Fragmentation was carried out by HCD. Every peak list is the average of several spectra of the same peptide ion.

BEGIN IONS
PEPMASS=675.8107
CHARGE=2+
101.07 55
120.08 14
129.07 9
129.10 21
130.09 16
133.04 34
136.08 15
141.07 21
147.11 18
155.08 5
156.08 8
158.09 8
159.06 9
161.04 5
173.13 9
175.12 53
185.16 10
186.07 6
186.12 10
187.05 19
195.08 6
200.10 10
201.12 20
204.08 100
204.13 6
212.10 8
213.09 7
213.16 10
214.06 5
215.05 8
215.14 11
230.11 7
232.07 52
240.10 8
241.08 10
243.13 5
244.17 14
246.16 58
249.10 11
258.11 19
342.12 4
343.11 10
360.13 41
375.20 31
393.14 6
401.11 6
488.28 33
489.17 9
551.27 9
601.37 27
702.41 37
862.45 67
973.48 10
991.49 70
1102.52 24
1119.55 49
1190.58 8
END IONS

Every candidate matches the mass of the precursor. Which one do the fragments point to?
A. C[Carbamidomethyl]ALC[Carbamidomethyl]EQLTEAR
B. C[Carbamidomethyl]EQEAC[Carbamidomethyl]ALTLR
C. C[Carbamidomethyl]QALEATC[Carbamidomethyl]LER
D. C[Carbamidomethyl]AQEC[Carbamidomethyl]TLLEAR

D. Match counts for b and y ions: 6 for A, 2 for B, 4 for C and 13 for D.

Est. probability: 0.99
Annotated peaks: [(175.12, "y1"), (246.16, "y2"), (375.20, "y3"), (488.28, "y4"), (601.37, "y5"), (702.41, "y6"), (862.45, "y7"), (991.49, "y8"), (1119.55, "y9"), (1190.58, "y10"), (232.07, "b2"), (360.13, "b3"), (489.17, "b4"), (158.09, "y1-NH3"), (973.48, "y8-H2O"), (1102.52, "y9-NH3"), (551.27, "y9-H2O^2"), (214.06, "b2-H2O"), (342.12, "b3-H2O"), (343.11, "b3-NH3"), (133.04, "a1"), (204.08, "a2"), (200.10, "internal AQ"), (215.14, "internal TL"), (230.11, "internal QE-CO"), (240.10, "internal QE-H2O"), (243.13, "internal LE"), (258.11, "internal QE"), (101.07, "immonium Q")]